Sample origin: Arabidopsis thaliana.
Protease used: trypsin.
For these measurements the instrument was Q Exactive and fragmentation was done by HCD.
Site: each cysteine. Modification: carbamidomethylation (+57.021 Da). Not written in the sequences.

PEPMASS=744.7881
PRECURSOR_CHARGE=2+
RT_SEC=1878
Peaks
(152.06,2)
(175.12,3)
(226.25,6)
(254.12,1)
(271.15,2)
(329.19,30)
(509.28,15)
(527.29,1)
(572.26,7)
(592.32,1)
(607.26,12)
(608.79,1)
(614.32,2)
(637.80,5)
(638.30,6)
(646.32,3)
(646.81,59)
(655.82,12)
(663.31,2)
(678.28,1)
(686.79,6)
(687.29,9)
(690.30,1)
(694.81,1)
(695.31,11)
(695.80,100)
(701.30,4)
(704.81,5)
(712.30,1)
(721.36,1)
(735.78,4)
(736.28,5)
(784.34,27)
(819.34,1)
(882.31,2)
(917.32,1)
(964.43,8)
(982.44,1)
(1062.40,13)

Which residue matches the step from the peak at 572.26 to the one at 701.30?
The peaks are 129.04 apart, matching glutamate (E) with residue mass 129.04.

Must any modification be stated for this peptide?
Yes. The peptide carries the following: phosphorylation on T6 and phosphorylation on T8.

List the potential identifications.
NRWDET[Phospho]PT[Phospho]PGR
Estimated probability: 99%

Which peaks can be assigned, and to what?
175.12  y1
254.12  b2-NH3
271.15  b2
329.19  y3
509.28  y5-H3PO4
572.26  b4
607.26  y5
690.30  y6-H3PO4
695.80  parent-H3PO4 2+
701.30  b5
735.78  parent-H2O 2+
736.28  parent-NH3 2+
784.34  b6-H3PO4
819.34  y7-H3PO4
882.31  b6
917.32  y7
1062.40  b8-H3PO4

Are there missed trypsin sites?
1 in total, after R2.